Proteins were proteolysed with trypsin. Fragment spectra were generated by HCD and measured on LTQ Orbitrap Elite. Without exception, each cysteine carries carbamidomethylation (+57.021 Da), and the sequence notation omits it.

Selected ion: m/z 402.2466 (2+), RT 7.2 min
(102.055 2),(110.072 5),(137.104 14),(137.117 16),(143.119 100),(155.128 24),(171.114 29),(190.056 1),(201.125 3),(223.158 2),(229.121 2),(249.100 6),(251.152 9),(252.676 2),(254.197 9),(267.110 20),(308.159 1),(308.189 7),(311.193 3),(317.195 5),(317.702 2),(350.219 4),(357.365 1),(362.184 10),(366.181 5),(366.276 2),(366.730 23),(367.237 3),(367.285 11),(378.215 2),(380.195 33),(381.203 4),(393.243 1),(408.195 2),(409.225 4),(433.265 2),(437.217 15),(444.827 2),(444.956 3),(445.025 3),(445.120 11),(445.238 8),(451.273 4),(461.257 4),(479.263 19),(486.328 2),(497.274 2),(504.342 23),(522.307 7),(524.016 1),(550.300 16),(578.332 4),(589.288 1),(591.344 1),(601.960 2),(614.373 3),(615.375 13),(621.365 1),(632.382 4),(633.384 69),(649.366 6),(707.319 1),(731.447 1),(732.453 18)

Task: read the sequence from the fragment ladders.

At charge 2+, a precursor m/z of 402.2466 gives a neutral mass of 802.479 Da.

For the y series, read from the C-terminus and start from water plus a proton (19.018):
y1 155.128: +136.110 = K(+8.01)
y2 254.197: +99.069 = V
y3 367.285: +113.088 = L/I
y4 504.342: +137.057 = H
y5 633.384: +129.042 = E
y6 732.453: +99.069 = V
Final y -> MH+: 71.03 = A

From the N-terminus, the b series, with one proton (1.007) as its origin:
b2 171.114: +170.107 = perhaps A + V, or G + L/I (order unknown)
b4 437.217: +266.103 = perhaps E + H (order unknown)
b5 550.300: +113.083 = L/I
b6 649.366: +99.066 = V
Last b ion to MH+ minus water: 136.11 = K(+8.01)

This spectrum was matched to AVEHLVK(+8), which has a computed mass of 802.479 Da. Telling L from I takes more than these masses.

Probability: 0.99
Fragment matches: 102.055 -> imm(E) | 110.072 -> imm(H) | 137.117 -> y1-H2O | 143.119 -> a2 | 155.128 -> y1 | 171.114 -> b2 | 201.125 -> internal VE-CO | 223.158 -> internal HL-CO | 229.121 -> internal VE | 249.100 -> internal EH-H2O | 251.152 -> internal HL | 252.676 -> y4++ | 254.197 -> y2 | 267.110 -> internal EH | 308.189 -> y5-H2O++ | 317.195 -> y5++ | 317.702 -> y5++ isotope | 350.219 -> internal HLV | 362.184 -> internal EHL-H2O | 366.181 -> internal VEH | 366.730 -> y6++ | 367.237 -> y6++ isotope | 367.285 -> y3 | 380.195 -> internal EHL | 381.203 -> internal EHL isotope | 393.243 -> prec-H2O++ | 409.225 -> a4 | 437.217 -> b4 | 479.263 -> internal VEHL | 486.328 -> y4-H2O | 504.342 -> y4 | 522.307 -> a5 | 550.300 -> b5 | 615.375 -> y5-H2O | 633.384 -> y5 | 649.366 -> b6 | 732.453 -> y6